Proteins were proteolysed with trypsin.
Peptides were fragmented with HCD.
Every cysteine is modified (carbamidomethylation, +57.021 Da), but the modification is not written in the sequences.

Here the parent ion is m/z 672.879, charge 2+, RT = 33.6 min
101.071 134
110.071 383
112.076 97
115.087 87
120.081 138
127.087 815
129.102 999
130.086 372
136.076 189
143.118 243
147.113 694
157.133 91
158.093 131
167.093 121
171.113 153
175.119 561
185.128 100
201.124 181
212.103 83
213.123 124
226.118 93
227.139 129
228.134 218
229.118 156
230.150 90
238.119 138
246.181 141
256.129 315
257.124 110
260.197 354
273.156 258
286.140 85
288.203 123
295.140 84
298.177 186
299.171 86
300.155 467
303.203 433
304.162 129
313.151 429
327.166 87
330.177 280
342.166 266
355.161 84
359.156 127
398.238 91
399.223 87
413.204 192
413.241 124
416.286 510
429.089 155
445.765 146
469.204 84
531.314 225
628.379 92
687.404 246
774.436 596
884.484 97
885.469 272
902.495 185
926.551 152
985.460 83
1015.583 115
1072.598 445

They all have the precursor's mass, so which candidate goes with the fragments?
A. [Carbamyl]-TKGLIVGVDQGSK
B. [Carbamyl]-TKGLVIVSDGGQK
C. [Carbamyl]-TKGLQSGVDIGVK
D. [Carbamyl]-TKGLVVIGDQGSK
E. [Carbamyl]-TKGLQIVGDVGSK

C, namely [Carbamyl]-TKGLQSGVDIGVK.

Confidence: 0.99
Peak labels: 101.071 (imm. Q), 129.102 (y1-H2O), 130.086 (y1-NH3), 147.113 (y1), 246.181 (y2), 256.129 (b2-NH3), 273.156 (b2), 286.140 (internal DIG), 299.171 (internal GLQ), 303.203 (y3), 313.151 (b3-NH3), 330.177 (b3), 359.156 (internal SGVD), 416.286 (y4), 531.314 (y5), 687.404 (y7), 774.436 (y8), 884.484 (y9-H2O), 885.469 (y9-NH3), 902.495 (y9), 1015.583 (y10), 1072.598 (y11)